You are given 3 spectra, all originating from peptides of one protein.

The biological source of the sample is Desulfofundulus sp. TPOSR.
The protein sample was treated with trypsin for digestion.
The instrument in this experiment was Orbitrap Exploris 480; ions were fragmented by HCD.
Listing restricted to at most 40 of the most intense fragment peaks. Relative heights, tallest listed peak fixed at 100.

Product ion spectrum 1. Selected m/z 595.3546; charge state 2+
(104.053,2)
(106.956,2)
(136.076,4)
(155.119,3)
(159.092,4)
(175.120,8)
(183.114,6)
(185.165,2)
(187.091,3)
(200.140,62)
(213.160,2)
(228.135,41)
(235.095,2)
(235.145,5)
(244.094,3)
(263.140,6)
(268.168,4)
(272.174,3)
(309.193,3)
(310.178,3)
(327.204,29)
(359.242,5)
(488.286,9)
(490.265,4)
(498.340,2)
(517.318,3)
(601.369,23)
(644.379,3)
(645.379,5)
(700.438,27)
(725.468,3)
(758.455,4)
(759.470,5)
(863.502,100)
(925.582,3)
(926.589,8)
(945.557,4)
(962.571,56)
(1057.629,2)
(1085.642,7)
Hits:
1. NLVYVLEAIR	99%
Peak labels:
(104.053,2) = ?
(106.956,2) = ?
(136.076,4) = immonium Y
(155.119,3) = ?
(159.092,4) = ?
(175.120,8) = y(1)
(183.114,6) = ?
(185.165,2) = LV-CO internal
(187.091,3) = ?
(200.140,62) = a(2)
(213.160,2) = LV internal
(228.135,41) = b(2)
(235.095,2) = ?
(235.145,5) = VY-CO internal
(244.094,3) = ?
(263.140,6) = VY internal
(268.168,4) = ?
(272.174,3) = ?
(309.193,3) = b(3)-H2O
(310.178,3) = b(3)-NH3
(327.204,29) = b(3)
(359.242,5) = y(3)
(488.286,9) = y(4)
(490.265,4) = b(4)
(498.340,2) = ?
(517.318,3) = ?
(601.369,23) = y(5)
(644.379,3) = ?
(645.379,5) = ?
(700.438,27) = y(6)
(725.468,3) = ?
(758.455,4) = ?
(759.470,5) = ?
(863.502,100) = y(7)
(925.582,3) = ?
(926.589,8) = ?
(945.557,4) = ?
(962.571,56) = y(8)
(1057.629,2) = ?
(1085.642,7) = ?

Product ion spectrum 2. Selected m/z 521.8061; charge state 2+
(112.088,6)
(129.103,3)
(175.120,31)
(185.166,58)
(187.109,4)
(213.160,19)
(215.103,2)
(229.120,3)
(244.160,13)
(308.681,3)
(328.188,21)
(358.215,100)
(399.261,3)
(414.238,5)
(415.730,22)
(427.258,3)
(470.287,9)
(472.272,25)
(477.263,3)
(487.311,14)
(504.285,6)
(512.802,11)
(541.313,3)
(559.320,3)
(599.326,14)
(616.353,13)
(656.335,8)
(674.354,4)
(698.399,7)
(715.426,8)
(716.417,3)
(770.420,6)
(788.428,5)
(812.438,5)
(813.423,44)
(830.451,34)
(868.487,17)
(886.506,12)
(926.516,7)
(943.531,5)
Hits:
1. VIDVEGVRR	99%
Peak labels:
(112.088,6) = immonium R-NH3
(129.103,3) = ?
(175.120,31) = y(1)
(185.166,58) = a(2)
(187.109,4) = DV-CO internal
(213.160,19) = b(2)
(215.103,2) = DV internal
(229.120,3) = ID internal
(244.160,13) = y(4)^2
(308.681,3) = y(5)^2
(328.188,21) = b(3)
(358.215,100) = y(6)^2
(399.261,3) = a(4)
(414.238,5) = ?
(415.730,22) = y(7)^2
(427.258,3) = b(4)
(470.287,9) = y(4)-NH3
(472.272,25) = y(8)^2
(477.263,3) = ?
(487.311,14) = y(4)
(504.285,6) = ?
(512.802,11) = prec-H2O^2
(541.313,3) = ?
(559.320,3) = ?
(599.326,14) = y(5)-NH3
(616.353,13) = y(5)
(656.335,8) = ?
(674.354,4) = ?
(698.399,7) = y(6)-NH3
(715.426,8) = y(6)
(716.417,3) = ?
(770.420,6) = ?
(788.428,5) = ?
(812.438,5) = y(7)-H2O
(813.423,44) = y(7)-NH3
(830.451,34) = y(7)
(868.487,17) = b(8)
(886.506,12) = ?
(926.516,7) = y(8)-NH3
(943.531,5) = y(8)

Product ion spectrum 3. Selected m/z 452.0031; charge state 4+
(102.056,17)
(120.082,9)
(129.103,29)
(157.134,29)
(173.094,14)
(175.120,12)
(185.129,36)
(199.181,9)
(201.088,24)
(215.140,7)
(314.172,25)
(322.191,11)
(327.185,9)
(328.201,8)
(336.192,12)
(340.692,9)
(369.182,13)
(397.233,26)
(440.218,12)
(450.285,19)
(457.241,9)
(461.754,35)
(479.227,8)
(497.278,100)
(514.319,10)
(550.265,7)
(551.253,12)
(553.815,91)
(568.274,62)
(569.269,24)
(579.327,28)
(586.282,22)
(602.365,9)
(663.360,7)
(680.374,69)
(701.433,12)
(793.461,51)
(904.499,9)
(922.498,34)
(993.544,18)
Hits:
1. EEKQAILAELTEKFR	99%
Peak labels:
(102.056,17) = a(1)
(120.082,9) = immonium F
(129.103,29) = ?
(157.134,29) = AI-CO internal
(173.094,14) = AE-CO internal
(175.120,12) = y(1)
(185.129,36) = AI internal
(199.181,9) = ?
(201.088,24) = AE internal
(215.140,7) = LT internal
(314.172,25) = LAE internal
(322.191,11) = y(2)
(327.185,9) = ?
(328.201,8) = KQA internal
(336.192,12) = ?
(340.692,9) = y(5)^2
(369.182,13) = b(3)-H2O
(397.233,26) = y(6)^2
(440.218,12) = ?
(450.285,19) = y(3)
(457.241,9) = EKQA internal
(461.754,35) = y(7)^2
(479.227,8) = ?
(497.278,100) = y(8)^2
(514.319,10) = ?
(550.265,7) = ?
(551.253,12) = ?
(553.815,91) = y(9)^2
(568.274,62) = b(5)-H2O
(569.269,24) = ?
(579.327,28) = y(4)
(586.282,22) = b(5)
(602.365,9) = ?
(663.360,7) = ?
(680.374,69) = y(5)
(701.433,12) = ?
(793.461,51) = y(6)
(904.499,9) = y(7)-H2O
(922.498,34) = y(7)
(993.544,18) = y(8)

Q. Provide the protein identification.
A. Large ribosomal subunit protein uL10 (rplJ, A0A1M6LZF4, Desulfofundulus thermosubterraneus).

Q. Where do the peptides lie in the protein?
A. EEKQAILAELTEKFR (5-19), VIDVEGVRR (116-124), NLVYVLEAIR (159-168).

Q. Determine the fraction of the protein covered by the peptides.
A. Residues covered: 34; residues in the protein: 177; coverage: 19%.